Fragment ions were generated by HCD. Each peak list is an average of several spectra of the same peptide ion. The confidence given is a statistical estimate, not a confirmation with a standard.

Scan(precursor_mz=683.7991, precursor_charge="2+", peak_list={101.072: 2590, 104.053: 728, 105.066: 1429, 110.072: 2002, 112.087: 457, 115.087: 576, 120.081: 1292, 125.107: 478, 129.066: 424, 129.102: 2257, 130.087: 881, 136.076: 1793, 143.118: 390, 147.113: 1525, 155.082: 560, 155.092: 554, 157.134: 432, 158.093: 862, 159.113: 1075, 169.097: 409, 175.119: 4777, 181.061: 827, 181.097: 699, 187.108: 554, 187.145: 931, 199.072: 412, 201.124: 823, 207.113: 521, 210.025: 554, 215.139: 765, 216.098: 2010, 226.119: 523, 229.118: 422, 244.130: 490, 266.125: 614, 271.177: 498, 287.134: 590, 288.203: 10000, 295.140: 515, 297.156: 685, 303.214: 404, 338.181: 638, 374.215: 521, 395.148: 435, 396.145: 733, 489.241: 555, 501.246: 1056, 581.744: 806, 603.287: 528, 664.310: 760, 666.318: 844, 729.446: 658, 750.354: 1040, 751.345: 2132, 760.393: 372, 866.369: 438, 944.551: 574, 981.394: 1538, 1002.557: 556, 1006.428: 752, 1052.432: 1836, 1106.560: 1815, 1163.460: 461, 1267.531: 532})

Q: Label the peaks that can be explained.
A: imm(Q) (101.072) | imm(R-NH3) (112.087) | imm(Y) (136.076) | y1-NH3 (158.093) | a2 (159.113) | b2-H2O (169.097) | y1 (175.119) | b2 (187.108) | SQA internal (287.134) | b3-H2O (297.156) | y2 (338.181) | y9-H2O++ (581.744) | y4 (664.310) | y5 (751.345) | b8 (866.369) | y7 (981.394) | y8 (1052.432) | y9-NH3 (1163.460) | y10 (1267.531)

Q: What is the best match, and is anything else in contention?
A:
#1 VSQAS[Formyl]DSYYYR [99%]

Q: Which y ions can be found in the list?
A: y1, y2, y4, y5, y7, y8 and y10.

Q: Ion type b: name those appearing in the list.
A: b2 and b8.

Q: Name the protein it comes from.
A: Protein ElaB (elaB, P0AEH5), residues 54 to 64.